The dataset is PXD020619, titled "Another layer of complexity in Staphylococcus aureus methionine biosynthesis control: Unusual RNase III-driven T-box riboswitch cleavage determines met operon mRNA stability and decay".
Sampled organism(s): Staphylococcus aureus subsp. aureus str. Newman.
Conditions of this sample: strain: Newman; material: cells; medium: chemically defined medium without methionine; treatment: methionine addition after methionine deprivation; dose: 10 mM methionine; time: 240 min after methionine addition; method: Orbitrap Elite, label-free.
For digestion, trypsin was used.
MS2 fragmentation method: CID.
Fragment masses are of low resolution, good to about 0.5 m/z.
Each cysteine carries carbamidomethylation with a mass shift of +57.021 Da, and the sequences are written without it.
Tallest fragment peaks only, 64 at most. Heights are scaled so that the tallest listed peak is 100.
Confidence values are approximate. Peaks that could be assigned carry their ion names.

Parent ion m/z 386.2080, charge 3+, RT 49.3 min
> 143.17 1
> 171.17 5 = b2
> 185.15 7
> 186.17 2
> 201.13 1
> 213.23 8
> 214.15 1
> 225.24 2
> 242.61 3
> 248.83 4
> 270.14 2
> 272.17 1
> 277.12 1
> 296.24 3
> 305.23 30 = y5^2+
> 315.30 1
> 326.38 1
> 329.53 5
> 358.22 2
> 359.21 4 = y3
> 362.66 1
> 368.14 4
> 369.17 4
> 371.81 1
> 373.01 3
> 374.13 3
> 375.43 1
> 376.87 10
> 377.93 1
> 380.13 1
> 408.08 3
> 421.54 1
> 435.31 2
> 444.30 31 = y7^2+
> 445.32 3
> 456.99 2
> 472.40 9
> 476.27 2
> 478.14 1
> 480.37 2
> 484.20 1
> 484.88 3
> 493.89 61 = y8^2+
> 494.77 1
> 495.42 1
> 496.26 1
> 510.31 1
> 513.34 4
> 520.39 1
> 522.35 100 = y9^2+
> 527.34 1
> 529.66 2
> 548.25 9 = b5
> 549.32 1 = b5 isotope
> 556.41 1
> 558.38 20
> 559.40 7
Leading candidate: LGVYDIHSPR, 99%
Modifications: none | Chemical formula: C52H81N15O15 | Calculated mass: 1155.6037 Da | Share of listed intensity explained: 62% | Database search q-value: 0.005 | Source protein: 5-methyltetrahydropteroyltriglutamate--homocysteine methyltransferase (metE, A6QE38)